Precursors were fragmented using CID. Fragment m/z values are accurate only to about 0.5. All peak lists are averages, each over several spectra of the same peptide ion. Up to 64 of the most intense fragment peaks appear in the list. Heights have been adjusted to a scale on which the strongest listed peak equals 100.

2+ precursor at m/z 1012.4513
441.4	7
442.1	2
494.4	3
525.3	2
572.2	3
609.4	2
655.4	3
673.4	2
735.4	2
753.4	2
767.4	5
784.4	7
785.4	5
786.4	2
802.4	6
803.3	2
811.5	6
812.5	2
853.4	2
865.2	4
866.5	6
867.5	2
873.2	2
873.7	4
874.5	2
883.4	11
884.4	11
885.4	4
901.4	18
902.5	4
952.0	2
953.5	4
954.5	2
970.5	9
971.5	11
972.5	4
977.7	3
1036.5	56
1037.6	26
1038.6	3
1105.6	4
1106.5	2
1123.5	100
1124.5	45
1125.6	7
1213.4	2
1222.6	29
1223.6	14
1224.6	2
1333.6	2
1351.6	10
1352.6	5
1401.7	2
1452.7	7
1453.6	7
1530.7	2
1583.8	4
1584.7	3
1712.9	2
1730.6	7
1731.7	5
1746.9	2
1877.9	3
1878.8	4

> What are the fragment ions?
y4	494.4
b4	572.2
y5	609.4
b5-H2O	655.4
b6-H2O	784.4
b6	802.4
b6 13C	803.3
y7	811.5
y7 13C	812.5
b7-H2O	883.4
b7	901.4
b7 13C	902.5
b8-H2O	970.5
b8-NH3	971.5
b8-NH3 13C	972.5
y9	1036.5
y9 13C	1037.6
y10-H2O	1105.6
y10	1123.5
y10 13C	1124.5
y11	1222.6
y11 13C	1223.6
y12-H2O	1333.6
y12	1351.6
y12 13C	1352.6
y13	1452.7
y13 13C	1453.6
b13	1530.7
y14	1583.8
y14 13C	1584.7
b15	1730.6
b15 13C	1731.7
y15	1746.9
b16	1877.9
b16 13C	1878.8

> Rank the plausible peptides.
NYYMTEVSPQSDDSIFK (almost certain)

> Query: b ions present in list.
b4, b6, b7, b13, b15 and b16.

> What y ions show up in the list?
y4, y5, y7, y9, y10, y11, y12, y13, y14 and y15.